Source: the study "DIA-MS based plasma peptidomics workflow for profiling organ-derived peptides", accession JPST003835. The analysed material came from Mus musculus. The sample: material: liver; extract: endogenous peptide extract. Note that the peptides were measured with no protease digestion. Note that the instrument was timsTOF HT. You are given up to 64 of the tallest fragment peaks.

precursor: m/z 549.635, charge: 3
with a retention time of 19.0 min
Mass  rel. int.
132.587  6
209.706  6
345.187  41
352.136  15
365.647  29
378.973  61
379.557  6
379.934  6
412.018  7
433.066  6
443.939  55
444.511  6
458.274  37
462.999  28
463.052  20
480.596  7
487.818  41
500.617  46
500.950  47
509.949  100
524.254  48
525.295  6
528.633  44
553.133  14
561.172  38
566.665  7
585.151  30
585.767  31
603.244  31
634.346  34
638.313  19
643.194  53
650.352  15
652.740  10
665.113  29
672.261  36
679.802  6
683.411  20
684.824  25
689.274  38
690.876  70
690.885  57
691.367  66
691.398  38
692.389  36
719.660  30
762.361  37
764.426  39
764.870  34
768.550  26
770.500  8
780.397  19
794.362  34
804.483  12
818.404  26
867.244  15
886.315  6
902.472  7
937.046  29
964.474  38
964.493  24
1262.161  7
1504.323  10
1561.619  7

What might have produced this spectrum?
1) STRIPKPSRDELFT (high, 99%)

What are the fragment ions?
780.397,y6
964.474,y8
345.187,b3
458.274,b4
683.411,b6
634.346,b11²⁺
690.885,b12²⁺
764.426,b13²⁺